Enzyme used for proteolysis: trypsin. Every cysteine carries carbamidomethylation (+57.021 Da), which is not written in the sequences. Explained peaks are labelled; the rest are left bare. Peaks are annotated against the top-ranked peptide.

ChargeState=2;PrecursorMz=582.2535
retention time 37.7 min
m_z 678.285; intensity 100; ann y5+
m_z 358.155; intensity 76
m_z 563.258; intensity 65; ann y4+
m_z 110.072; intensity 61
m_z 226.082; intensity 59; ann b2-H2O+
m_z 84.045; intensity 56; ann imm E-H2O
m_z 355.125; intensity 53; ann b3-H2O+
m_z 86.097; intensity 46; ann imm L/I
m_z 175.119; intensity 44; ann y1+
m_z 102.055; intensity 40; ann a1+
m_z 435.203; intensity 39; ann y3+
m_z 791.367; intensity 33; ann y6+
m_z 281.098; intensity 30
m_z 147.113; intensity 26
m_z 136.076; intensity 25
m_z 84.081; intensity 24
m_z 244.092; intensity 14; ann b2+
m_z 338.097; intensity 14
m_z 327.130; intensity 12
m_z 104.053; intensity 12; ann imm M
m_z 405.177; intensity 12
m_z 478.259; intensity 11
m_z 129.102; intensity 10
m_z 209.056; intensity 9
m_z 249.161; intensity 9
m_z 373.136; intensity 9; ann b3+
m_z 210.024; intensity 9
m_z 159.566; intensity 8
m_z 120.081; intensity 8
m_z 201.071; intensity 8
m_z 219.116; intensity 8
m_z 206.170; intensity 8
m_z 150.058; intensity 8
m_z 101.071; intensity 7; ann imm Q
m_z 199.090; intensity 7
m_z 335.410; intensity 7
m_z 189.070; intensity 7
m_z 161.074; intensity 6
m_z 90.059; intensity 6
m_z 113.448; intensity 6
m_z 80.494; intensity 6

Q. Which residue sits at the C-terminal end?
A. Arginine, written R.

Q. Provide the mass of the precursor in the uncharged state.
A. 1162.492 Da, obtained as 2 × (m/z − 1.00728).

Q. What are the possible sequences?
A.
- ENELDQMER	99%